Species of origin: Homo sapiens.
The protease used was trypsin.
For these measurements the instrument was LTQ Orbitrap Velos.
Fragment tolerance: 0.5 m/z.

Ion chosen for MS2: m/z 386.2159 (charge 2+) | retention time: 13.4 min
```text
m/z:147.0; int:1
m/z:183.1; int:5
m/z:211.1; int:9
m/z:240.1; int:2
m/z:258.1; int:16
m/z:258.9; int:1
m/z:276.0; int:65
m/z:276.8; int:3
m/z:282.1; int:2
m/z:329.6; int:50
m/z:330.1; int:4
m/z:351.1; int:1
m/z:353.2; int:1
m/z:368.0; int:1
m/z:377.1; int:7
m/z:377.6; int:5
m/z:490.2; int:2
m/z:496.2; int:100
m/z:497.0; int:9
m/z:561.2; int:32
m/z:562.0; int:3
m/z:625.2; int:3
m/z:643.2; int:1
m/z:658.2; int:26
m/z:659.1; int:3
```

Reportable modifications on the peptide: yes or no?
None.

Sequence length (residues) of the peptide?
The peptide has 7 residues.

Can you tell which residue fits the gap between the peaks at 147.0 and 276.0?
The gap is 129.0, which matches glutamate (E), residue mass 129.0.

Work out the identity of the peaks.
{"147.0": "y1 +K", "276.0": "y2 +E", "490.2": "y4 +VD", "561.2": "y5 +A", "658.2": "y6 +P", "329.6": "y6²⁺", "211.1": "b2 +LP", "282.1": "b3 +A", "496.2": "b5 +VD", "625.2": "b6 +E", "258.1": "y2-H2O", "183.1": "a2", "377.1": "parent-H2O²⁺", "497.0": "b5 isotope", "562.0": "y5 isotope", "659.1": "y6 isotope"}

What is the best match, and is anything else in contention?
LPAVDEK
Chance of being right: 99%
Not ruled out: none